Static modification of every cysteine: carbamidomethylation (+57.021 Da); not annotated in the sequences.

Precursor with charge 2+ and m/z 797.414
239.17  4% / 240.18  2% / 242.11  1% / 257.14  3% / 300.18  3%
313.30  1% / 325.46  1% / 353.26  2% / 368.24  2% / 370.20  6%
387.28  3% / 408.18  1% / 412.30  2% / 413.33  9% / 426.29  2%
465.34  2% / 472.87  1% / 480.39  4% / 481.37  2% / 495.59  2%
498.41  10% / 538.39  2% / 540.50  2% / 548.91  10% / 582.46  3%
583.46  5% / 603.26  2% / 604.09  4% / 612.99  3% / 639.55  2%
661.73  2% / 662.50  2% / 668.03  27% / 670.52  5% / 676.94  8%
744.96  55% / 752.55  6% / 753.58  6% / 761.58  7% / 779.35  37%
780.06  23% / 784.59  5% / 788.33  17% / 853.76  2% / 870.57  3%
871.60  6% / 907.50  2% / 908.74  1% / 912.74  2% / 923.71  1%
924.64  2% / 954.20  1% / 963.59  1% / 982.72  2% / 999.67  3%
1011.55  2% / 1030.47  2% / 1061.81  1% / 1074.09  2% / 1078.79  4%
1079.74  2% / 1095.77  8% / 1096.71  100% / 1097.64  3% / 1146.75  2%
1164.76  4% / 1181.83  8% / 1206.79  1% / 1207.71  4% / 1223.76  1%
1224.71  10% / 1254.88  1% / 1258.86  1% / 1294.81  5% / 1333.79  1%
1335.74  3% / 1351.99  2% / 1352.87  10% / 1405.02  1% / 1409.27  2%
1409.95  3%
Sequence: LQQQPQSNSGIIDR[Label:13C(6)15N(4)]
Confidence: secure
Modified residues: a heavy SILAC label on R14; Molecular formula: C59[13C]6H110N18[15N]4O24; Matched intensity: 55%; From protein: Glyoxalase family protein (NWMN_0330, A0A0H3KE96); Residues: 238-251; Protein's organism: Staphylococcus aureus; Residues whose order the peaks leave open: L1-Q2, G10-I11
Identified fragments:
300.18 y(2)
353.26 b(3)-NH3
370.20 b(3)
413.33 y(3)
480.39 b(4)-H2O
498.41 b(4)
548.91 y(10)^2
583.46 y(5)
612.99 y(11)^2
668.03 y(12)-H2O^2
670.52 y(6)
676.94 y(12)^2
784.59 y(7)
788.33 parent-H2O^2
871.60 y(8)
924.64 b(8)
999.67 y(9)
1011.55 b(9)
1078.79 y(10)-H2O
1096.71 y(10)
1097.64 y(10) 13C
1164.76 b(11)-NH3
1181.83 b(11)
1207.71 y(11)-NH3
1224.71 y(11)
1294.81 b(12)
1335.74 y(12)-NH3
1352.87 y(12)
1409.95 b(13)

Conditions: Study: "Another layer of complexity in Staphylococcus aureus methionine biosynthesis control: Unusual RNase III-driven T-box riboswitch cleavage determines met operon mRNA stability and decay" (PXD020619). The sample under study is from Staphylococcus aureus subsp. aureus str. Newman. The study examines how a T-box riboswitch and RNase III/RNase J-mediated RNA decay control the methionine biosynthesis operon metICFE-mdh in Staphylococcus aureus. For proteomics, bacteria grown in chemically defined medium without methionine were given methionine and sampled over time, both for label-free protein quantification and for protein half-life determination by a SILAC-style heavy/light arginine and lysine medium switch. Conditions of this sample: strain: Newman; material: cells; medium: chemically defined medium without methionine; treatment: methionine addition after methionine deprivation; dose: 10 mM methionine. Enzyme: trypsin. Fragment m/z values are accurate only to about 0.5.